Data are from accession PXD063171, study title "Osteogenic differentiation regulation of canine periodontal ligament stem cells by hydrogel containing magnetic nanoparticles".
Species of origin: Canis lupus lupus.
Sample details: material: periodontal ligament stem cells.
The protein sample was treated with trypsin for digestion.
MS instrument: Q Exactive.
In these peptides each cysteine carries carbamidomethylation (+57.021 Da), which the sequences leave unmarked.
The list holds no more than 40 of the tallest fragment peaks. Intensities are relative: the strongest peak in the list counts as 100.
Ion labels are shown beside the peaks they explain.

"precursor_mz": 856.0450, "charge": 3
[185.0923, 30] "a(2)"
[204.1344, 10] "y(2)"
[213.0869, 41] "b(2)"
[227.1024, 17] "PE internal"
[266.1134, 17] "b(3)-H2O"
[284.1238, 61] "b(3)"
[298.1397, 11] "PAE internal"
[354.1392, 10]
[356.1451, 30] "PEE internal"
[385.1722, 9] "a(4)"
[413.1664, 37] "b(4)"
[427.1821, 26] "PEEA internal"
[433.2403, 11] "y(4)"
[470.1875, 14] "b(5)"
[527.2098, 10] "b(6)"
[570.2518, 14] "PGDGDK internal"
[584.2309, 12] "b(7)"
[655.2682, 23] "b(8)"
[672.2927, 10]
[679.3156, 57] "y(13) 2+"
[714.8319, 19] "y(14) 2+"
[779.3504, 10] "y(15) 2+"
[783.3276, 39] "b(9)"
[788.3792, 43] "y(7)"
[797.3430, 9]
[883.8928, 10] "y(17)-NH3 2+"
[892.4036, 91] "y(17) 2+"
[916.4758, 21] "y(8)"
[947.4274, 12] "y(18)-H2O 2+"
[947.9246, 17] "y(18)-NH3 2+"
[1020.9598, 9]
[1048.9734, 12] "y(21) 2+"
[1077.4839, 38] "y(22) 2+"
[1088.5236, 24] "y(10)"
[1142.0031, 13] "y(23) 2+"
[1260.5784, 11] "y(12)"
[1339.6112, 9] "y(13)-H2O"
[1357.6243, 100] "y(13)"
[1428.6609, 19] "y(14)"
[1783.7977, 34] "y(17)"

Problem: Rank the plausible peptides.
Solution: {"DPAEGGGAQPEEAPGDGDKPEETQGK": "99%"}

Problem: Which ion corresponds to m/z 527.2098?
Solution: The ion at m/z 527.2098 is b(6), corresponding to the first 6 residues (DPAEGG), charge 1+.

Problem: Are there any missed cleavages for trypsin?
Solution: Missed sites: 0.

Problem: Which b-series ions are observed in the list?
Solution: b2, b3, b4, b5, b6, b7, b8 and b9.

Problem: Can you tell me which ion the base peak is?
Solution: The peak at m/z 1357.6243 comes from y(13), that is, the last 13 residues (PGDGDKPEETQGK), charge 1+.